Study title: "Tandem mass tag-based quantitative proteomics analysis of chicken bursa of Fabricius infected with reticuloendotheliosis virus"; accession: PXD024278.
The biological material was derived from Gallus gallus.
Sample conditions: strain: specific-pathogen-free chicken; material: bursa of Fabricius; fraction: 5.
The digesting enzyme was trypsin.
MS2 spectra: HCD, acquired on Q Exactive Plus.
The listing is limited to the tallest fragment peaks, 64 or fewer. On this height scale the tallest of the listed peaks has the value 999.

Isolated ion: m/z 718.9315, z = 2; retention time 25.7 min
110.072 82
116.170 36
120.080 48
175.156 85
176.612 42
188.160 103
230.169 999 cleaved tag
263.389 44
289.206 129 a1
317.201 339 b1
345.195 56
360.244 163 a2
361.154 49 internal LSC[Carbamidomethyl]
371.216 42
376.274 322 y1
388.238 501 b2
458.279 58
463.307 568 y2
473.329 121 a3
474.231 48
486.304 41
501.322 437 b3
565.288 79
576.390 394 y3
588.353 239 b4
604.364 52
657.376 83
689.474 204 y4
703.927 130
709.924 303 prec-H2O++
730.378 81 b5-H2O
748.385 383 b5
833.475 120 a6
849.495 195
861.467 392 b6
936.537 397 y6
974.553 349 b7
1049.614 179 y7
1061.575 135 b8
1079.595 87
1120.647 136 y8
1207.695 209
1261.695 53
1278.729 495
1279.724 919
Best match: [TMT6plex]-SALSC[Carbamidomethyl]IISK[TMT6plex] (confidence 0.99)
PTMs: a TMT 6/10/11-plex tag on the N-terminus, carbamidomethylation on C5 and a TMT 6/10/11-plex tag on K9
Chemical formula: C57[13C]8H115N13[15N]2O18S
Mass error: +0.7 ppm
Cleavages seen: 8 of 8
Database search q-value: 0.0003
Protein: Tyrosine-protein kinase BAZ1B (BAZ1B, A0A8V1AMK9)
Location: 489-497
Protein's organism: Gallus gallus
Stretches of unproven order: none